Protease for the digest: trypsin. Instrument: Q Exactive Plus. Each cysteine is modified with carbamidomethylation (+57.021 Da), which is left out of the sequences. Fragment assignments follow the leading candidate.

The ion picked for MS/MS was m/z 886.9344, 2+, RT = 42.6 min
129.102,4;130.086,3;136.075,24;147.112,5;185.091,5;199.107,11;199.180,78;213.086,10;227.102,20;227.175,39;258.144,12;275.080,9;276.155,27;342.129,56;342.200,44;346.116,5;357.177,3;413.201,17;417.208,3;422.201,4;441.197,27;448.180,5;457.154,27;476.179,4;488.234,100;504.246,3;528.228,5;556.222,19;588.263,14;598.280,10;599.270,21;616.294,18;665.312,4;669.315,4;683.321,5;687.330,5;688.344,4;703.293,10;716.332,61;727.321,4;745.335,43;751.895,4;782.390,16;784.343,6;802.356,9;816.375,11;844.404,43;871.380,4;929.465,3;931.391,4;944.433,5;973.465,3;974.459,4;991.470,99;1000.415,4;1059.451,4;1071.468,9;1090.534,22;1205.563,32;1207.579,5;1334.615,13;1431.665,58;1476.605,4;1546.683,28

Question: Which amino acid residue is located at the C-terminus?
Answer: K, that is, lysine.

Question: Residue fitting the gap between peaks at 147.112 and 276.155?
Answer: The gap comes to 129.043. The residue that fits is glutamate (E), residue mass 129.043.

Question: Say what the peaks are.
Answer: 129.102 y1-H2O+, 130.086 y1-NH3+, 147.112 y1+, 185.091 internal DP-CO, 199.107 internal PE-CO, 199.180 a2+, 213.086 internal DP, 227.102 internal PE, 227.175 b2+, 258.144 y2-H2O+, 276.155 y2+, 342.129 internal DPE, 342.200 b3+, 357.177 internal VEQ, 441.197 internal PEDV, 457.154 internal DPED, 488.234 y4+, 504.246 internal FVEQ, 588.263 internal PEDVF, 598.280 y5-H2O+, 599.270 y5-NH3+, 616.294 y5+, 665.312 b6-H2O+, 683.321 b6+, 687.330 internal PEDVFV, 716.332 y12++, 727.321 y6-H2O+, 745.335 y6+, 782.390 b7+, 844.404 y7+, 929.465 b8+, 973.465 y8-H2O+, 991.470 y8+, 1090.534 y9+, 1205.563 y10+, 1334.615 y11+, 1431.665 y12+, 1546.683 y13+

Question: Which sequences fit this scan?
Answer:
1. LLDPEDVFVEQPDEK | 99%

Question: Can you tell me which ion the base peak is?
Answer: At m/z 488.234: y4+, corresponding to the last 4 residues (PDEK), charge 1+.